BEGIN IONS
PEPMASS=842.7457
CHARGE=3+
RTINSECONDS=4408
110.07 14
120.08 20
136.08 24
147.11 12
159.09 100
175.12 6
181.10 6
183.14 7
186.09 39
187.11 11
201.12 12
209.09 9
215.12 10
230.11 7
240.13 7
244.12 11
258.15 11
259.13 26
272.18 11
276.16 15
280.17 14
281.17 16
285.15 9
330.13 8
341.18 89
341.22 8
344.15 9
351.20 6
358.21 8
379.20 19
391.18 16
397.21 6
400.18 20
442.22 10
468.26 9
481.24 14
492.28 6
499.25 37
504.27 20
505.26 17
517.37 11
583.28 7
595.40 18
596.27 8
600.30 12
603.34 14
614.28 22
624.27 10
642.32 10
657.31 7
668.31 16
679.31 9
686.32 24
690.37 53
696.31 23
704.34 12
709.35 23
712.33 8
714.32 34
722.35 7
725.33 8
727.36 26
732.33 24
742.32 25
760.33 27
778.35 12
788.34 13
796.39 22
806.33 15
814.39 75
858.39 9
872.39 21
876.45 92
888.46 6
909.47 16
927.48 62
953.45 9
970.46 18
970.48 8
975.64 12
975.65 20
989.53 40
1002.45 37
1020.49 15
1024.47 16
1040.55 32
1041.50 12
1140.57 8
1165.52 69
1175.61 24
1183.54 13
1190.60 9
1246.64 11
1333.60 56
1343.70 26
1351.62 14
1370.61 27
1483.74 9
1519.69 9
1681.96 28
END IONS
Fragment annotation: 159.09 = imm(W); 876.45 = y7; 1165.52 = b10-H2O; 1333.60 = b12-H2O; 690.37 = y6; 989.53 = y8; 1002.45 = b9-H2O; 259.13 = y2-NH3; 1343.70 = y11; 1175.61 = y9; 136.08 = imm(Y); 504.27 = y4; 379.20 = b4-H2O; 391.18 = y3; 276.16 = y2; 1351.62 = b12; 603.34 = y5; 110.07 = imm(H); 147.11 = y1; 258.15 = y2-H2O; 1246.64 = y10; 244.12 = y4-NH3^2+; 953.45 = b16-H2O^2+; 1519.69 = b13-H2O; 209.09 = b2-H2O; 397.21 = b4; 492.28 = b5-H2O
Candidate peptides:
#1 EPVALEDHEYPAWLWSVLDEK (0.99)
Modifications: none
Formula: C118H168N26O36
Cleavages seen: 12 of 20

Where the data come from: The proteins were cleaved with trypsin.